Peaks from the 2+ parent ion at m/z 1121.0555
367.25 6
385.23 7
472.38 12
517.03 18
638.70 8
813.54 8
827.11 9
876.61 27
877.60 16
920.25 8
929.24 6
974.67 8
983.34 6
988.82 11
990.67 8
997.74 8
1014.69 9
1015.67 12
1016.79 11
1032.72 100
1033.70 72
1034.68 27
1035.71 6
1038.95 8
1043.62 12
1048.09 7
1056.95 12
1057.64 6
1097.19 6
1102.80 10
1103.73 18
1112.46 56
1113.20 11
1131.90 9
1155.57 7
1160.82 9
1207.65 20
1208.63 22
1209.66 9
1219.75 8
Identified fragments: 385.23 y3 +HTK, 472.38 y4 +S, 813.54 b7, 1219.75 b10 +NYE, 997.74 b17++, 1048.09 b18++ +T, 1112.46 prec-H2O++
Call: INRDNTVNYELNHSVSHTK
Estimated confidence: fairly confident
Modified residues: none
Chemical formula: C94H149N31O33
Cleavages seen: 6 of 18
Source protein: Flagellar M-ring protein (fliF, P57175)
Location: 350-368
Precursor neutral mass: 2240.096 Da
Order taken from the database: I1-V7, N8-E10, L11-V15

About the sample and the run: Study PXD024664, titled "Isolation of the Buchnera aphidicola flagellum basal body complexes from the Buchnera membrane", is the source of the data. The sample was obtained from Buchnera aphidicola str. APS (Acyrthosiphon pisum). Buchnera cells isolated from pea aphids, lysed (lysozyme, EDTA, Triton, DNase), pH 10, 5000g spins, 30,000g pellet in TET buffer; SDS-PAGE bands excised; C18 nanoLC-MS/MS on Orbitrap Fusion, HCD; SEQUEST/Proteome Discoverer. Sample details: strain: APS (symbiont of Acyrthosiphon pisum); material: Buchnera cells isolated from pea aphids; host: Acyrthosiphon pisum line LSR1, 4th instar. Proteolysis was carried out with trypsin. Acquisition was done on Orbitrap Fusion. Fragment tolerance: 0.5 m/z.